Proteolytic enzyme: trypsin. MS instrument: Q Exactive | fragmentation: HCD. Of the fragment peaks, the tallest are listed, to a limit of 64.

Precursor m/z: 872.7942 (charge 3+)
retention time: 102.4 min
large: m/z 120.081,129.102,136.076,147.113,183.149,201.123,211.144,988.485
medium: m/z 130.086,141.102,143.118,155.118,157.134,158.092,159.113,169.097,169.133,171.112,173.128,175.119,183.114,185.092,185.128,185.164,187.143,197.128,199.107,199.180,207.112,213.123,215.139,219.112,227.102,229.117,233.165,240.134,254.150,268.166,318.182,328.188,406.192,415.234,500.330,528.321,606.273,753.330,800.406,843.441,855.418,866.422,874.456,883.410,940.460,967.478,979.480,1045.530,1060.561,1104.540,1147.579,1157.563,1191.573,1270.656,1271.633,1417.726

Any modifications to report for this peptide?
Yes: deamidation on N24.

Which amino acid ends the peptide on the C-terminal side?
K (lysine).

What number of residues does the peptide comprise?
Length: 25 residues.

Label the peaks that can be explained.
immonium F = 120.081; y1-18 = 129.102; y1-17 = 130.086; y1 = 147.113; a2 = 183.149; b2 = 211.144; internal PIG = 268.166; internal IGF = 318.182; y4 = 406.192; internal PIGF = 415.234; b5 = 528.321; y6 = 606.273; y7 = 753.330; y8 = 866.422; y17^2+ = 883.410; y9 = 967.478; y19-18^2+ = 979.480; y19^2+ = 988.485; y10 = 1104.540; y11 = 1191.573

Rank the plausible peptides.
IPIGFIPLGETSSLSHTLFAESGN[Deamidated]K, strong, 95%